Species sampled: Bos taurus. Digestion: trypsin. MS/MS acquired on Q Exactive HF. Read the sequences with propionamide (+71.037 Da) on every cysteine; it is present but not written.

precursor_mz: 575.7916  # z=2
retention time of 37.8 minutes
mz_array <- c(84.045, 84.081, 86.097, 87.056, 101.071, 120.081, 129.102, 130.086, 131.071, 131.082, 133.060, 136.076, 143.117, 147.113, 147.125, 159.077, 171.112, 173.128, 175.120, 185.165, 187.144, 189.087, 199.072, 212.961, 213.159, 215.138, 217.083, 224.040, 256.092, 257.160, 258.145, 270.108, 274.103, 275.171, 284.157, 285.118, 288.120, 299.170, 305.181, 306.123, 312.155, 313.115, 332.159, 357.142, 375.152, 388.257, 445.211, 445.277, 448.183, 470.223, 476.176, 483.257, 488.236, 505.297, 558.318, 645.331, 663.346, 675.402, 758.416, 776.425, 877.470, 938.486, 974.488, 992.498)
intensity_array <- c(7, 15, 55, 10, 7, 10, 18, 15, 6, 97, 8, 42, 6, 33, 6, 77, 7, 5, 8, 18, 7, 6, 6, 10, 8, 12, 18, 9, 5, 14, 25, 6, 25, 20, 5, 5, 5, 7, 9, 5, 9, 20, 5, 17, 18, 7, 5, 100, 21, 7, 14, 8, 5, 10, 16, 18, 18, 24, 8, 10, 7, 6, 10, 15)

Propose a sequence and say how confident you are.
(pyro)-QSGGYVATVGTK (very high)

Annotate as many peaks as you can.
147.113 is y1, 305.181 is y3, 505.297 is y5, 675.402 is y7, 199.072 is b2, 256.092 is b3, 313.115 is b4, 476.176 is b5, 129.102 is y1-H2O, 130.086 is y1-NH3, 558.318 is y6-H2O, 877.470 is y9-H2O, 84.045 is a1, 285.118 is a4, 448.183 is a5, 258.145 is int TVG, 84.081 is immonium K-NH3, 101.071 is immonium Q, 136.076 is immonium Y

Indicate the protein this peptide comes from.
Regucalcin (RGN, Q9TTJ5), residues 65 to 76.